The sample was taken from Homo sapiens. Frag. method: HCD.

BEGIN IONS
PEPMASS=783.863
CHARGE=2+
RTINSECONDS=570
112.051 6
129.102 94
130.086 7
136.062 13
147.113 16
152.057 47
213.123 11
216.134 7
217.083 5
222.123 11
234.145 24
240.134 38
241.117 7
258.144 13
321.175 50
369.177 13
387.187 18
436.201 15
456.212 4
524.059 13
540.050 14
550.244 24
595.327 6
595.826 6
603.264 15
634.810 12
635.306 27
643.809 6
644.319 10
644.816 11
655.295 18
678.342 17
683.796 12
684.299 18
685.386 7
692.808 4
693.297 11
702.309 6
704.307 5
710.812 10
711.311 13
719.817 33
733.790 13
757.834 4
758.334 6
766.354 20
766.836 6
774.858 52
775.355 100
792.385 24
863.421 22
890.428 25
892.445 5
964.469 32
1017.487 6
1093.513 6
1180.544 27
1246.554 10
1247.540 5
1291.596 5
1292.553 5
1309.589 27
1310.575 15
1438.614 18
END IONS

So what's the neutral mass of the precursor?
1565.711 Da, where the mass equals 2 times (m/z − 1.00728).

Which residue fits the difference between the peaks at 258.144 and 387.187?
Between the peaks lies a gap of 129.043, matching glutamate (E), for which the residue mass is 129.043.

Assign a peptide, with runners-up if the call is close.
- KEESETANKNDSSK [99%]

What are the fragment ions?
129.102: y(1)-H2O+ | 130.086: y(1)-NH3+ | 147.113: y(1)+ | 216.134: y(2)-H2O+ | 217.083: int. ES | 234.145: y(2)+ | 240.134: b(2)-H2O+ | 241.117: b(2)-NH3+ | 258.144: b(2)+ | 321.175: y(3)+ | 369.177: b(3)-H2O+ | 387.187: b(3)+ | 436.201: y(4)+ | 456.212: b(4)-H2O+ | 550.244: y(5)+ | 603.264: b(5)+ | 655.295: y(12)++ | 678.342: y(6)+ | 704.307: b(6)+ | 710.812: b(13)++ | 711.311: y(13)-NH3++ | 719.817: y(13)++ | 774.858: precursor-H2O++ | 792.385: y(7)+ | 863.421: y(8)+ | 964.469: y(9)+ | 1017.487: b(9)+ | 1093.513: y(10)+ | 1180.544: y(11)+ | 1246.554: b(11)+ | 1292.553: y(12)-NH3+ | 1309.589: y(12)+